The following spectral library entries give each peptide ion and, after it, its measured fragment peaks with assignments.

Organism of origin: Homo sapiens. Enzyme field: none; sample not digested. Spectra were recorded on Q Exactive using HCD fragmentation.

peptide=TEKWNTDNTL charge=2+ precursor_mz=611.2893
86.097 49 immonium L/I
87.056 4 immonium N
101.071 5
102.055 9 immonium E
104.071 32
110.072 18
120.081 11
122.081 17
129.102 78
132.102 21 y(1)
136.076 11
147.102 18
156.077 5
159.076 4
166.053 7
173.092 4
187.071 5
189.087 5
201.087 5
203.103 17 a(2)
215.139 9 y(2)-18
216.098 6
217.082 8
229.118 5
230.150 5
231.097 15 b(2)
233.150 13 y(2)
240.134 13
243.133 7
258.145 6
260.198 7
267.108 11
276.181 19
428.250 10
497.227 100
514.264 8
545.270 12 b(4)
545.759 5
546.254 4
554.279 5
557.369 8
558.830 21
566.257 4
572.301 5
574.816 6
579.307 4
580.314 8
580.814 12
593.285 4
594.273 5
601.342 5
601.828 13
602.300 14
603.329 9
760.348 4
770.413 7
796.420 14
875.383 7 b(7)
902.471 4
956.539 4
989.436 5 b(8)
991.484 5 y(8)
993.497 5
1117.575 5
Confidence: 0.99